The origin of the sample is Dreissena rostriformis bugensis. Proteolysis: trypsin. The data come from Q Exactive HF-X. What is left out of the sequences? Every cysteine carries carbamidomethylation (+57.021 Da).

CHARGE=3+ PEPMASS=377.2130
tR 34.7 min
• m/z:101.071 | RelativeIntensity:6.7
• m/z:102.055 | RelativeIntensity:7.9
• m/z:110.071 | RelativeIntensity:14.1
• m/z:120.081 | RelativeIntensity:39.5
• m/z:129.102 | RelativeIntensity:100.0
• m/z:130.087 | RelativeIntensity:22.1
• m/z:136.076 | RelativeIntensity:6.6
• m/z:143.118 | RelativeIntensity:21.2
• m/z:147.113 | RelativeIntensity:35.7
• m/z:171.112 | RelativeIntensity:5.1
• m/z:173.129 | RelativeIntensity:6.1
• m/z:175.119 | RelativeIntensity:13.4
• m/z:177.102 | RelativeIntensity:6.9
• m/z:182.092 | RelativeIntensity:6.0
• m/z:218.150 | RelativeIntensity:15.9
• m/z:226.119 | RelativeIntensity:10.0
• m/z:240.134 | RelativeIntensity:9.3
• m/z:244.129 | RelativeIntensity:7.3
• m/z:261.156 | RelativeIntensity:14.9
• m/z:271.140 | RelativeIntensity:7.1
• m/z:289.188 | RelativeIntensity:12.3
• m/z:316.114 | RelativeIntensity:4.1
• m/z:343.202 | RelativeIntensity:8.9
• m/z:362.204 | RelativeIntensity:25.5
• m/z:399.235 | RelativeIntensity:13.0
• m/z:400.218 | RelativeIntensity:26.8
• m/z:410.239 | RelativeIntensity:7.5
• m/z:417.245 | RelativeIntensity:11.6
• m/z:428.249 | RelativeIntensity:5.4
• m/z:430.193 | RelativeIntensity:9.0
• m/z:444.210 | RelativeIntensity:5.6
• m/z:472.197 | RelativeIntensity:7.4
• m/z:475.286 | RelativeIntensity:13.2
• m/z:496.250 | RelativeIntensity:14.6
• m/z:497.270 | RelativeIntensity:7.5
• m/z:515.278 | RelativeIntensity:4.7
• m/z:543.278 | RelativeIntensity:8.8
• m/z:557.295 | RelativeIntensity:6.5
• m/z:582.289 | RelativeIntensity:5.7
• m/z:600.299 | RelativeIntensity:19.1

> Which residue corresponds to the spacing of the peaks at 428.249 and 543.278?
The distance between the peaks is 115.029, which fits the residue mass of aspartate (D), 115.027.

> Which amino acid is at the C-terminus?
K (lysine).

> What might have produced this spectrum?
GLKEDGIQAAK (99%)

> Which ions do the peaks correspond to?
129.10,y1-H2O
147.11,y1
400.22,y4-NH3
130.09,y1-NH3
143.12,a2
600.30,b6
218.15,y2
399.24,y4-H2O
289.19,y3
417.25,y4
430.19,internal KEDG
543.28,b5
102.06,imm(E)
410.24,b4-H2O
271.14,internal QAA
101.07,imm(Q)
582.29,b6-H2O
428.25,b4
171.11,b2

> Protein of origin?
Guanine nucleotide-binding protein G(O) subunit alpha (DPMN_175728, A0A9D4IJW6, Dreissena polymorpha), residues 22 to 32.

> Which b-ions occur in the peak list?
b2, b4, b5 and b6.